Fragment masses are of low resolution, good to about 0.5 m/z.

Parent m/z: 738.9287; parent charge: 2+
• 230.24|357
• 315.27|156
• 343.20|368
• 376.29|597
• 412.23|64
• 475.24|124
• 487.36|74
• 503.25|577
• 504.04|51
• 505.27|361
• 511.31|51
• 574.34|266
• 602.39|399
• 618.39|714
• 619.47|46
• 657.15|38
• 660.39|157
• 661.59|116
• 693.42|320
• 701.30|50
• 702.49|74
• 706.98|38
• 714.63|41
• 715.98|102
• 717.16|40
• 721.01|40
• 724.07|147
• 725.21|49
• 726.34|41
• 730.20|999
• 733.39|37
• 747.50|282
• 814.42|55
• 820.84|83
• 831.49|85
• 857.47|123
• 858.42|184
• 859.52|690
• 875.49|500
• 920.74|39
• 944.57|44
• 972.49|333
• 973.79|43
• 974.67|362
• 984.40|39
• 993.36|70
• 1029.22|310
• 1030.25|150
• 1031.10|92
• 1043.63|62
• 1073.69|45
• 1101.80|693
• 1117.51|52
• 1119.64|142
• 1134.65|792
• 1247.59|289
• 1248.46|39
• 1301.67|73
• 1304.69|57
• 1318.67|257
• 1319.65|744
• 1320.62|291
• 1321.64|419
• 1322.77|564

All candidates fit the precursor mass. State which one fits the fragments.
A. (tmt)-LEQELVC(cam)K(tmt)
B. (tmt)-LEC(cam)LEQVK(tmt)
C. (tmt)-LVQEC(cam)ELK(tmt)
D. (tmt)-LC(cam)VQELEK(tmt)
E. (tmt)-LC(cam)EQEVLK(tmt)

Best fit: D
Series b and y, matched ions: 5 for A, 6 for B, 6 for C, 15 for D and 8 for E.

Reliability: 0.99
Peak assignments:
m/z 376.29: y1
m/z 505.27: y2
m/z 618.39: y3
m/z 747.50: y4
m/z 875.49: y5
m/z 974.67: y6
m/z 1134.65: y7
m/z 343.20: b1
m/z 503.25: b2
m/z 602.39: b3
m/z 859.52: b5
m/z 972.49: b6
m/z 1101.80: b7
m/z 487.36: y2-H2O
m/z 857.47: y5-H2O
m/z 858.42: y5-NH3
m/z 1117.51: y7-NH3
m/z 315.27: a1
m/z 475.24: a2
m/z 574.34: a3
m/z 702.49: a4
m/z 831.49: a5
m/z 944.57: a6
m/z 1073.69: a7
m/z 730.20: parent-H2O^2
m/z 619.47: y3 M+1